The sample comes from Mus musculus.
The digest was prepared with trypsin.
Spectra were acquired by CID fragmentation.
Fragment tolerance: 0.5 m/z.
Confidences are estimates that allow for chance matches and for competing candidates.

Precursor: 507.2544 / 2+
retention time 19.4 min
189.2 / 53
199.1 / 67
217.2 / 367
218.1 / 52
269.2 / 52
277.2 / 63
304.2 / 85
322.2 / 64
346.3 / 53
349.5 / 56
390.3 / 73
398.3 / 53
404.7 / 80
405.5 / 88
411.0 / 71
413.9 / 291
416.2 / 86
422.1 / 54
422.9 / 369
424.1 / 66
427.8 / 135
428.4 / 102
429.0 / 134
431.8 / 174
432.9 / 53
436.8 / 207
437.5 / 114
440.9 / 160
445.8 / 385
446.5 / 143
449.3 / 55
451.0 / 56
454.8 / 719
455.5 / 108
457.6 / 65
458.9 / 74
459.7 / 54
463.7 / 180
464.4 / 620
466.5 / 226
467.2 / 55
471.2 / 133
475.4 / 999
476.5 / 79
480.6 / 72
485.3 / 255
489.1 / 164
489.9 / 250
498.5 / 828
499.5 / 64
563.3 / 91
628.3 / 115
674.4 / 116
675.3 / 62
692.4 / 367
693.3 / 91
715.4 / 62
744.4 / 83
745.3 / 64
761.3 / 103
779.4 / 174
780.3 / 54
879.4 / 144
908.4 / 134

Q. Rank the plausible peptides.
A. K[Label:13C(6)]K[Label:13C(6)]M[Oxidation]FESES
Probability correct: 0.99

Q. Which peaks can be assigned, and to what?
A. y(3)+ 322.2, y(7)+ 879.4, b(2)+ 269.2, b(3)+ 416.2, b(4)+ 563.3, b(5)+ 692.4, b(6)+ 779.4, b(7)+ 908.4, b(7)++ 454.8, y(3)-H2O+ 304.2, b(3)-H2O+ 398.3, b(5)-H2O+ 674.4, b(6)-H2O+ 761.3, p-H2O++ 498.5, b(5)+ isotope 693.3, b(6)+ isotope 780.3

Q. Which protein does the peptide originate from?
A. Troponin I, fast skeletal muscle (Tnni2, P13412), residues 175 to 182.